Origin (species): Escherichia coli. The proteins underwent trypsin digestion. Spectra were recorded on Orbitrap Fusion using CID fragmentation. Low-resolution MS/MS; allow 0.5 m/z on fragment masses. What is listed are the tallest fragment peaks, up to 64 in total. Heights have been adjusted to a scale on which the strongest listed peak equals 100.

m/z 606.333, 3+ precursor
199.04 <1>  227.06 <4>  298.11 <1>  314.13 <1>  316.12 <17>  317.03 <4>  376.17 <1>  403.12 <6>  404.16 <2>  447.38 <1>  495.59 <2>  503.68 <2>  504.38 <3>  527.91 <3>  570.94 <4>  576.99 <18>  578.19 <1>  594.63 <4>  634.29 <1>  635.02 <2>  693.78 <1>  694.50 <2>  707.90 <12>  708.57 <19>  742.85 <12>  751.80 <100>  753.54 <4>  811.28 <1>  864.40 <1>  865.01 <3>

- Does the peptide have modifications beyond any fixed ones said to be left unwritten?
  Yes, it carries a TMT 6/10/11-plex tag on the N-terminus.

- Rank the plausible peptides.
  [+229.1629]-IGAVHSVIFGGFSPEA - confident, 99%

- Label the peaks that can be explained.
  316.12: y3, 403.12: y4, 404.16: y4 isotope, 707.90: b12²⁺, 742.85: b13-H2O²⁺ or b13-NH3²⁺, 751.80: b13²⁺

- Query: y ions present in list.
  y3 and y4.

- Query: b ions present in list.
  b12 and b13.

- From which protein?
  Acetyl-coenzyme A synthetase (acs, Q8X5T5), residues 155 to 170.

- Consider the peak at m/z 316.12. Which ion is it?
  The m/z 316.12 peak is y3, meaning the last 3 residues (PEA), charge 1+.